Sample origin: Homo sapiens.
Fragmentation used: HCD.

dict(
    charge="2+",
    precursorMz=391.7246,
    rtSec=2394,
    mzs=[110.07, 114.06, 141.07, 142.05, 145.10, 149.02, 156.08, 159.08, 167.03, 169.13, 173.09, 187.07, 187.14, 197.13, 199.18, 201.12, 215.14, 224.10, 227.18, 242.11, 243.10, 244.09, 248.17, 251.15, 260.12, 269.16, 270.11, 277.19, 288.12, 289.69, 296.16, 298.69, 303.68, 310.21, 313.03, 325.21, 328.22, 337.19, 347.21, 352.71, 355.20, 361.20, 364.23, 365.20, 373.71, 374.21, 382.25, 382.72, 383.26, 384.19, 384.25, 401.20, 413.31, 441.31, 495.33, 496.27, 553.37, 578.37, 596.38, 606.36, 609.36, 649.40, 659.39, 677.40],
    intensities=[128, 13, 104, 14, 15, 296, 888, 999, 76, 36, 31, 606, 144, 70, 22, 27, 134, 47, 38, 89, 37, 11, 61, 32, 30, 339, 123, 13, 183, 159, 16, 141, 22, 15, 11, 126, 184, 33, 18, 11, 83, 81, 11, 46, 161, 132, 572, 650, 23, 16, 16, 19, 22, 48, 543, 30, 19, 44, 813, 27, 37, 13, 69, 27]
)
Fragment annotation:
imm. H 110.07
int. AT-CO 145.10
y1 156.08
a2 159.08
int. AT 173.09
b2 187.07
int. TL-CO 187.14
int. TL-H2O 197.13
int. LL-CO 199.18
int. TL 215.14
int. LL 227.18
y4 2+ 248.17
y2-H2O 251.15
a3 260.12
y2 269.16
b3-H2O 270.11
b3 288.12
y5-H2O 2+ 289.69
y5 2+ 298.69
int. TLL-H2O 310.21
y6-H2O 2+ 325.21
int. TLL 328.22
y3-H2O 364.23
y3 382.25
precursor-H2O 2+ 382.72
b4 401.20
int. TLLI 441.31
y4 495.33
b5-H2O 496.27
y5-H2O 578.37
y5 596.38
b6-H2O 609.36
y6-H2O 649.40
Putative IDs:
1) DATLLIH [98%]
Modifications: none
Theoretical neutral mass: 781.4334 Da
Bonds covered: 5 of 6
Protein: Zinc phosphodiesterase ELAC protein 2 (ELAC2, Q9BQ52)
Location: 679-685
Taxon: Homo sapiens
Measured neutral mass: 781.435 Da
Order not shown by the fragments: D1-A2